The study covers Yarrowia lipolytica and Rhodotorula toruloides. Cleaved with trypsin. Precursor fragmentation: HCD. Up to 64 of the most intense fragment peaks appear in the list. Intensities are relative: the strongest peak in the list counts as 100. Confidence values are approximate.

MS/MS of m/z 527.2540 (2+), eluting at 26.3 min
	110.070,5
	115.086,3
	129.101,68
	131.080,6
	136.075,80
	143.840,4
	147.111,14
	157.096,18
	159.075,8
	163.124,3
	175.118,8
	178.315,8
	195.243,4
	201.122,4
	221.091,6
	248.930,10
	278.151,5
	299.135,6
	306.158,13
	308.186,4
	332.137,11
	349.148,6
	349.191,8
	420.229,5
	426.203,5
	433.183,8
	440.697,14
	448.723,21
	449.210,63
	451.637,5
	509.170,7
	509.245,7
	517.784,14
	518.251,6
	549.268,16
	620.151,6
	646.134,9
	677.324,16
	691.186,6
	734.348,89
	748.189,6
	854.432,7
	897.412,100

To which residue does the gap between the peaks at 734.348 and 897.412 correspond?
It works out to 163.064, which fits tyrosine (Y) (residue mass 163.063).

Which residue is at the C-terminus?
Residue: lysine (K).

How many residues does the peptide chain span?
It has 10 residues.

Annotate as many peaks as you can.
147.111 y1, 278.151 y2, 349.191 y3, 420.229 y4, 549.268 y5, 677.324 y6, 734.348 y7, 897.412 y8, 449.210 y8++, 157.096 b2, 440.697 y8-NH3++, 129.101 a2, 518.251 precursor-H2O++, 221.091 internal-YG, 349.148 internal-YGQ, 136.075 Y immonium

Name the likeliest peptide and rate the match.
GVYGQEAAMK (near certain, 99%)